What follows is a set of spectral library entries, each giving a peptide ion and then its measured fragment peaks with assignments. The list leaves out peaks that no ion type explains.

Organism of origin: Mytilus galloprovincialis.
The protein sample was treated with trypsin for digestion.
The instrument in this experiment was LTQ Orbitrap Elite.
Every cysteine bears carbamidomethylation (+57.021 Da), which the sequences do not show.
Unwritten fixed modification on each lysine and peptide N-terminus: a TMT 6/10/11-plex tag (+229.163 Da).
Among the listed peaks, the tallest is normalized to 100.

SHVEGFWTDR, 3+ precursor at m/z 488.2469
110.071 22 imm(H)
120.081 24 imm(F)
158.093 6 y1-NH3
175.119 37 y1
217.081 6 internal-TD
230.170 41 tag ion
273.119 7 y2-NH3
288.135 4 internal-WT
289.208 10 a1
290.146 6 y2
317.203 48 b1
374.166 6 y3-NH3
391.194 11 y3
426.267 81 a2
436.252 11 b2-H2O
454.261 100 b2
553.327 7 b3
560.244 6 y4-NH3
577.271 19 y4
724.336 7 y5
739.393 6 b5
781.364 26 y6
910.405 16 y7
Conf.: 99%

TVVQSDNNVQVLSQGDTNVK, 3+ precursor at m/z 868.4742
101.071 12 imm(Q)
200.140 13 internal-VQ-CO
216.098 10 internal-QS
228.134 16 internal-VQ
229.093 10 internal-NN
230.170 74 tag ion
331.218 24 b1
376.276 64 y1
402.291 10 a2
430.286 58 b2
475.344 19 y2
529.354 100 b3
589.385 15 y3
629.416 10 a4
657.413 81 b4
690.435 30 y4
744.446 27 b5
805.462 13 y5
859.472 66 b6
862.482 55 y6
973.514 55 b7
990.534 9 y7
1059.564 17 y8-H2O
1060.553 14 y8-NH3
1077.573 42 y8
1087.558 95 b8
1186.624 34 b9
1190.649 18 y9
Conf.: 99%